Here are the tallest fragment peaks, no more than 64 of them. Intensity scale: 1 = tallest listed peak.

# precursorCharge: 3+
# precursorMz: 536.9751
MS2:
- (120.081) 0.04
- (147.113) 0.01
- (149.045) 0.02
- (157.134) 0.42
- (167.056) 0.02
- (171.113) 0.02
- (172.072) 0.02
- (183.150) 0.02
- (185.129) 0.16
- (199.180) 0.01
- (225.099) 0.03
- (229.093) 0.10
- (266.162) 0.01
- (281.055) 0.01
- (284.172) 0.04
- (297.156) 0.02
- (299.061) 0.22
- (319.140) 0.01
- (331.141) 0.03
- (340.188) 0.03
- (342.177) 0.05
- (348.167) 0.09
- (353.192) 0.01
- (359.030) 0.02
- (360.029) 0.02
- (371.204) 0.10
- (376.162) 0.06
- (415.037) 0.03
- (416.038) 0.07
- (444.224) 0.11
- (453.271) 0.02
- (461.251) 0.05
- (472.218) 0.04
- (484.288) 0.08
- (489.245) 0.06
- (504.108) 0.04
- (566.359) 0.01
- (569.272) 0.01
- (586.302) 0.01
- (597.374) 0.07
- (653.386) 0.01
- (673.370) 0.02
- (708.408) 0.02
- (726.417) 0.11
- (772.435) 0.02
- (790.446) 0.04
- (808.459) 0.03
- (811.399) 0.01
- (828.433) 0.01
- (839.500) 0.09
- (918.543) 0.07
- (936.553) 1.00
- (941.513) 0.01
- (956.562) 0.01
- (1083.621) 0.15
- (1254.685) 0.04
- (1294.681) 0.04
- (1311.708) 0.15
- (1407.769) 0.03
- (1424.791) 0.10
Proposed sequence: AILGGNFPLEIISHK
Estimated confidence: 99%
Mods: none | Theoretical neutral mass: 1607.9035 Da | Precursor mass error: -0.0 ppm | Bond coverage: 12 of 14 | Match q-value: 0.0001 | Observed mass: 1607.903 Da | Order not fixed by the main ion series: A1-I2, G5-N6
Explained peaks:
147.113 y1
284.172 y2
371.204 y3
484.288 y4
597.374 y5
726.417 y6
839.500 y7
936.553 y8
1083.621 y9
1254.685 y11
1311.708 y12
1424.791 y13
185.129 b2
673.370 b7
266.162 y2-H2O
353.192 y3-H2O
708.408 y6-H2O
918.543 y8-H2O
1294.681 y12-NH3
1407.769 y13-NH3
157.134 a2
171.113 int LG
172.072 int GN
225.099 int SH
229.093 int GGN
319.140 int GNF
340.188 int PLE
342.177 int LGGN
376.162 int GGNF
453.271 int PLEI
566.359 int PLEII
653.386 int PLEIIS
120.081 F immonium

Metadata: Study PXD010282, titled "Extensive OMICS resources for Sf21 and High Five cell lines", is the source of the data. Species listed for the study: Spodoptera frugiperda and Trichoplusia ni. Experimental condition: strain: High Five; material: cells; extract: tryptic peptides, high pH reversed-phase prefractionated; method: MaxQuant Andromeda peak list, HCD FTMS. The protease here was trypsin. Multiply charged fragments may be listed at their singly charged m/z, since the data were charge-deconvoluted.